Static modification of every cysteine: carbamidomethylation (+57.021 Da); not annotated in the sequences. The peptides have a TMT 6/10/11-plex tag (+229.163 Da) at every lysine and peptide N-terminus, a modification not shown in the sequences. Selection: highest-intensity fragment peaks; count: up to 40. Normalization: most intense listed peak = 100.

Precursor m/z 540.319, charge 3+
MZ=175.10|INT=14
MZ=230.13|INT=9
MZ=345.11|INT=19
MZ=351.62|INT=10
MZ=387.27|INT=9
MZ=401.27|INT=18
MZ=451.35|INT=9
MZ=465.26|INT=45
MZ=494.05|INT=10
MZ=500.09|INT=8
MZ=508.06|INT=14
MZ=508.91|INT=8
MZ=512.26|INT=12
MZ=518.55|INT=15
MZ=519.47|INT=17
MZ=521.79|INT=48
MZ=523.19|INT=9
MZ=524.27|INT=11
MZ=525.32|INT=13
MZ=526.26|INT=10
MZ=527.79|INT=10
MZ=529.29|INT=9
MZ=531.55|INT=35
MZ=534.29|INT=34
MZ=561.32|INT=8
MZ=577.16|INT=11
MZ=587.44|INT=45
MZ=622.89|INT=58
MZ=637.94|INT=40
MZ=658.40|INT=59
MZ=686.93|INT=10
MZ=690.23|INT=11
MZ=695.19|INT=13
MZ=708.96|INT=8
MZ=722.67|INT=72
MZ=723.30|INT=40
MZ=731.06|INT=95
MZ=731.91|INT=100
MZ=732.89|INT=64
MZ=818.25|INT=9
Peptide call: DKVQLMAAER
Estimated confidence: 99%
PTMs: only the fixed ones; Elemental formula: C64[13C]8H125N17[15N]2O20S; Matched intensity: 47%; Bond coverage: 9 of 9; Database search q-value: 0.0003; From protein: E3 ubiquitin-protein ligase BRE1B (RNF40, O75150); Residues: 685-694; Protein's organism: Homo sapiens; Observed mass: 1617.935 Da
Peaks accounted for: 175.10 = y1; 577.16 = y5; 690.23 = y6; 818.25 = y7; 637.94 = y9++; 345.11 = b1; 351.62 = b2++; 465.26 = b4++; 521.79 = b5++; 587.44 = b6++; 622.89 = b7++; 658.40 = b8++; 722.67 = b9++; 401.27 = b3++ or y7-NH3++; 534.29 = p-H2O+++

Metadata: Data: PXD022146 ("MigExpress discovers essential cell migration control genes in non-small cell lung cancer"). The origin of the sample is Homo sapiens. Proteomes of 54 non-small cell lung cancer cell lines, classed by measured migration speed, were profiled to find genes whose expression differs between fast- and slow-migrating cells. Cell lines were multiplexed with TMT10plex together with a pooled reference, and each plex was fractionated before LC-MS. Sample details: material: cultured cells (cell lysate); medium: RPMI with 10% FBS. The sample was digested using trypsin. Mass spectrometer Orbitrap Fusion Lumos, fragmentation CID. Fragment m/z values are accurate only to about 0.5.